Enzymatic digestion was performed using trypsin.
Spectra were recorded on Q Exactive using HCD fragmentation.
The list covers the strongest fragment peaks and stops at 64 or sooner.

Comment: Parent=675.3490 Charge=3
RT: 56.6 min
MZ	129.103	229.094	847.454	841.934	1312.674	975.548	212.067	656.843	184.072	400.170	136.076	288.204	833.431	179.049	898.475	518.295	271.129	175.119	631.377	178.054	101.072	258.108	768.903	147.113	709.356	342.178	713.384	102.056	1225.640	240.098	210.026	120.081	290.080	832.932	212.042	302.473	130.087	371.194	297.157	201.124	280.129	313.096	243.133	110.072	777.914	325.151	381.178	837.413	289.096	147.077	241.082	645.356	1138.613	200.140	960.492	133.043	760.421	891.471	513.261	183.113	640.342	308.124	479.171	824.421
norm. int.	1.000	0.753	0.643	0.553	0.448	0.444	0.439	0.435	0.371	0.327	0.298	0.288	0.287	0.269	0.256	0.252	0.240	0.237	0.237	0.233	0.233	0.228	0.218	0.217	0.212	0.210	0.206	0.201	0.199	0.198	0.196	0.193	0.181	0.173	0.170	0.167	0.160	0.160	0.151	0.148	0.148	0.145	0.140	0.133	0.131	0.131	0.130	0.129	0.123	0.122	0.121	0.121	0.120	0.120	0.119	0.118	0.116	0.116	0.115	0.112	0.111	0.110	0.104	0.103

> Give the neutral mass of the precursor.
Result 2023.025 Da; calc: (m/z − 1.00728) × 3.

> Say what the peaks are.
101.072 immonium Q
102.056 immonium E
136.076 immonium Y
175.119 y1
183.113 internal IS-H2O
201.124 internal IS
212.067 b2-NH3
229.094 b2
240.098 internal EQ-H2O
243.133 internal IE
258.108 internal EQ
288.204 y2
325.151 b3-NH3
342.178 b3
371.194 internal IEQ
518.295 y4
631.377 y5
656.843 y11^2
713.384 y12^2
760.421 y6
768.903 y13-NH3^2
832.932 y14-H2O^2
833.431 y14-H2O^2 M+1
841.934 y14^2
847.454 y7
898.475 y15^2
975.548 y8
1138.613 y9
1225.640 y10
1312.674 y11

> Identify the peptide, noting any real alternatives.
NNIEQISSYKSEITELR [confident, 99%]

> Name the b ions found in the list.
b2 and b3.

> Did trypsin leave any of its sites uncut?
1 in total, after K10.

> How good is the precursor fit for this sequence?
Calculated m/z 675.3480 implies an error of +1.5 ppm.